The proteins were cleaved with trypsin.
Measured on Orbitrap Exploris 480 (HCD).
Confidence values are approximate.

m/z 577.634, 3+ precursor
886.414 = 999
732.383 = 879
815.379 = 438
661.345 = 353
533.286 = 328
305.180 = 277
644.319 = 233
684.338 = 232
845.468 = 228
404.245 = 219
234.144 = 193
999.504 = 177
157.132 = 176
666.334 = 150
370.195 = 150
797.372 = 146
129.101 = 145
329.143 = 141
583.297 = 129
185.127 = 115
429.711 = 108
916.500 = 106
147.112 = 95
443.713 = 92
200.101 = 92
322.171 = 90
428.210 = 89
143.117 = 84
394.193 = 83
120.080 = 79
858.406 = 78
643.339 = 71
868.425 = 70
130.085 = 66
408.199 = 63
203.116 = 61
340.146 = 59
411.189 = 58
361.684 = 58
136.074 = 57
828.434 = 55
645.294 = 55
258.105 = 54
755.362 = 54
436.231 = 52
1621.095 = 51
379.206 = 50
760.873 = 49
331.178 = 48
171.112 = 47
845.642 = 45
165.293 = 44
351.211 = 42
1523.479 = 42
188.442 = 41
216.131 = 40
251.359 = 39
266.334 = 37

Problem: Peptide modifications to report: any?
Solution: None to report.

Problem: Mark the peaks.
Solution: y1 at 147.112; y2 at 234.144; y3 at 305.180; y4 at 404.245; y5 at 533.286; y6 at 661.345; y6++ at 331.178; y7 at 732.383; y8 at 845.468; y9 at 916.500; b4 at 379.206; b5 at 436.231; b6 at 583.297; b7 at 684.338; b8 at 815.379; b8++ at 408.199; b9 at 886.414; b9++ at 443.713; b10 at 999.504; y1-H2O at 129.101; y1-NH3 at 130.085; y2-H2O at 216.131; y6-H2O at 643.339; y6-NH3 at 644.319; y6-H2O++ at 322.171; y8-NH3 at 828.434; b7-H2O at 666.334; b8-H2O at 797.372; b9-H2O at 868.425; a4 at 351.211; int GI-CO at 143.117; int AL-CO at 157.132; int GI at 171.112; int AL at 185.127; int AQ at 200.101; int QE at 258.105; int AQE at 329.143; int AQEV at 428.210; imm. F at 120.080

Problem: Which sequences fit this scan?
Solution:
#1 AGIHGFTMALAQEVASK: 0.99

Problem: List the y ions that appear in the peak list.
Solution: y1, y2, y3, y4, y5, y6, y7, y8 and y9.